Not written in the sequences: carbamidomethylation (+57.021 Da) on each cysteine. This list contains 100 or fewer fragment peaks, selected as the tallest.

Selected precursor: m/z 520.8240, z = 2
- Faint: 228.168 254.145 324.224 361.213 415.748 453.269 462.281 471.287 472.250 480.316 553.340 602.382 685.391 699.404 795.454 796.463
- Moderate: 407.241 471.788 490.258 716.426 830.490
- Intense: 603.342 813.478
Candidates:
- VKPLLQ[+0.9840]VSR, almost certain
Theoretical neutral mass: 1039.6390 Da
Mass error: -5.3 ppm
Explained intensity: 90%
Cleavages seen: 6 of 8
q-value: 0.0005
From protein: Myosin-9 (MYH9, P35579)
Residues: 834-842
Ions assigned: b2 = 228.168 | PLL internal = 324.224 | y3 = 361.213 | y7++ = 407.241 | PLLQ[+0.9840] internal = 453.269 | y8-H2O++ = 462.281 | y8++ = 471.287 | y4-H2O = 472.250 | y4 = 490.258 | y5 = 603.342 | y6-NH3 = 699.404 | y6 = 716.426 | y7-H2O = 795.454 | y7-NH3 = 796.463 | y7 = 813.478

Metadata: Taxon: Homo sapiens. Sample details: strain: NCI-H295R; treatment: control IgG pull-down; extract: immunoprecipitation. The digest was prepared with trypsin. Which instrument? Bruker Daltonics timsTOF series.